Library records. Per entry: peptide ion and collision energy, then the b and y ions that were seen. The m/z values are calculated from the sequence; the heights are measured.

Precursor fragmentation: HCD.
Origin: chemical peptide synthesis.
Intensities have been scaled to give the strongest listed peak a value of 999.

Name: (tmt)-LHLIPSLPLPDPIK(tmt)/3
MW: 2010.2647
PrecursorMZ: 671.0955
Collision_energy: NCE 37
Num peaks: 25
240.660 10 b(2)²⁺
293.710 340 y(3)²⁺
297.202 90 b(3)²⁺
343.254 60 b(1)
351.223 20 y(4)²⁺
353.744 130 b(4)²⁺
376.276 300 y(1)
399.750 100 y(5)²⁺
402.271 20 b(5)²⁺
445.787 80 b(6)²⁺
456.292 10 y(6)²⁺
480.313 240 b(2)
489.360 90 y(2)
502.329 20 b(7)²⁺
586.413 999 y(3)
593.397 460 b(3)
701.440 90 y(4)
706.481 749 b(4)
798.492 390 y(5)
803.534 10 b(5)
890.566 60 b(6)
911.576 30 y(6)
1003.650 100 b(7)
1008.629 80 y(7)
1213.787 30 b(9)

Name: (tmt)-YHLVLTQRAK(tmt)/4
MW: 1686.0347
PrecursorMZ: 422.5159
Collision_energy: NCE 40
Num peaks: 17
265.650 210 b(2)²⁺
302.211 20 y(3)²⁺
322.192 40 b(3)²⁺
366.240 110 y(4)²⁺
371.726 20 b(4)²⁺
376.276 260 y(1)
393.234 959 b(1)
416.764 170 y(5)²⁺
447.313 290 y(2)
473.306 450 y(6)²⁺
522.840 340 y(7)²⁺
530.292 999 b(2)
579.382 90 y(8)²⁺
643.377 120 b(3)
742.445 10 b(4)
832.520 20 y(5)
945.604 10 y(6)

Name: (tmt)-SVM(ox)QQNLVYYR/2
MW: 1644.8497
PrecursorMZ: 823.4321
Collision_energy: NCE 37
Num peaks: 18
175.119 759 y(1)
317.202 999 b(1)
338.182 230 y(2)
416.271 649 b(2)
501.246 350 y(3)
563.306 200 b(3)
600.314 210 y(4)
691.365 100 b(4)
713.398 330 y(5)
819.423 100 b(5)
827.441 230 y(6)
933.466 190 b(6)
955.500 240 y(7)
1046.550 120 b(7)
1083.558 340 y(8)
1145.619 60 b(8)
1230.594 20 y(9)
1308.682 30 b(9)

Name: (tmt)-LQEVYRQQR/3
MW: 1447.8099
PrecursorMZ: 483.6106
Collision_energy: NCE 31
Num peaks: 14
175.119 261 y(1)
303.178 43 y(2)
343.254 130 b(1)
375.704 29 y(5)²⁺
425.238 565 y(6)²⁺
431.236 145 y(3)
471.313 319 b(2)
509.798 130 b(6)²⁺
553.789 159 y(8)²⁺
573.827 116 b(7)²⁺
600.355 999 b(3)
637.856 463 b(8)²⁺
699.424 246 b(4)
862.487 43 b(5)

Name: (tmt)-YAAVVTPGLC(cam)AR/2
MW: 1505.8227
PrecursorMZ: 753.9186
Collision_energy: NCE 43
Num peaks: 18
175.119 470 y(1)
246.156 140 y(2)
393.234 719 b(1)
406.187 90 y(3)
464.271 709 b(2)
519.271 40 y(4)
535.308 999 b(3)
576.292 40 y(5)
634.376 769 b(4)
673.345 400 y(6)
733.445 330 b(5)
774.393 120 y(7)
834.492 190 b(6)
873.461 150 y(8)
972.530 110 y(9)
988.567 40 b(8)
1043.567 130 y(10)
1114.604 190 y(11)

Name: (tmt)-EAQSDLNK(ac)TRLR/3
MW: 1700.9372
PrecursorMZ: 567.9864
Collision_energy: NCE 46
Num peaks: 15
175.119 999 y(1)
288.203 190 y(2)
358.232 50 y(5)²⁺
359.213 659 b(1)
415.254 50 y(6)²⁺
430.250 519 b(2)
444.304 30 y(3)
471.796 180 y(7)²⁺
545.352 50 y(4)
558.308 340 b(3)
645.341 110 b(4)
672.373 70 y(11)²⁺
760.367 539 b(5)
873.452 40 b(6)
1258.648 40 b(9)